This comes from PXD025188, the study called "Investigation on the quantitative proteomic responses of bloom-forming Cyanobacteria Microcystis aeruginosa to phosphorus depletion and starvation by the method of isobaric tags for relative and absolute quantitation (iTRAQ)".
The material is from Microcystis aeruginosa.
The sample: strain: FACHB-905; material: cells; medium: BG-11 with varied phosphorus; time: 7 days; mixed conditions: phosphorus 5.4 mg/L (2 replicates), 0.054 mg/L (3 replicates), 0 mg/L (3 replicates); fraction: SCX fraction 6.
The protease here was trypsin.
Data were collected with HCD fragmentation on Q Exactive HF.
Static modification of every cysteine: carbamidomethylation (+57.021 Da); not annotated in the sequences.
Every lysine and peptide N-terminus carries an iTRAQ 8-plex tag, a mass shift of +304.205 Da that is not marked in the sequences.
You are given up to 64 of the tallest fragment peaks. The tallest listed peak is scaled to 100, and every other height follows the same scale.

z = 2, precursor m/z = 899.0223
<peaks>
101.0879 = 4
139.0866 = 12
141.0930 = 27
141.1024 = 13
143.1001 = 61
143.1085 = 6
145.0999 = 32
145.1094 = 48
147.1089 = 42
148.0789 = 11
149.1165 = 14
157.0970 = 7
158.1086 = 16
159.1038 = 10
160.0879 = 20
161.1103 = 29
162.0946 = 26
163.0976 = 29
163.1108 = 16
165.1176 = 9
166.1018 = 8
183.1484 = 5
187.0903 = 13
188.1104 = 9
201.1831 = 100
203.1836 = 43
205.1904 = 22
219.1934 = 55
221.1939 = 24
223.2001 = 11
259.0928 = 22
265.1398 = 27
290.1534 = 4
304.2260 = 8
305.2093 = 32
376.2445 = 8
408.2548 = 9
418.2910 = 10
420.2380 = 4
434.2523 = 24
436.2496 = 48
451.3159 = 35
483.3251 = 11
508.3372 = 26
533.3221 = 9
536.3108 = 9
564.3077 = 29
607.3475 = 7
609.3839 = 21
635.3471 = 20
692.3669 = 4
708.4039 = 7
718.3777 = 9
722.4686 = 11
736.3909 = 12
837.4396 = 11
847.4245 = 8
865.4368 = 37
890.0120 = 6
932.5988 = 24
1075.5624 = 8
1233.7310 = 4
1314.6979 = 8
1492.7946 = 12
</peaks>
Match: MQATEPILTGK
Estimated probability: 0.99
Mods: only the fixed ones; Backbone bonds with an ion: 9 of 10; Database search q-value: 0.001; Precursor neutral mass: 1796.030 Da
Assignments:
451.3159,y1
508.3372,y2
609.3839,y3
722.4686,y4
932.5988,y6
1233.7310,y9
436.2496,b1
564.3077,b2
635.3471,b3
736.3909,b4
865.4368,b5
1075.5624,b7
718.3777,b4-H2O
847.4245,b5-H2O
408.2548,a1
536.3108,a2
607.3475,a3
837.4396,a5
890.0120,precursor-H2O++
305.2093,whole tag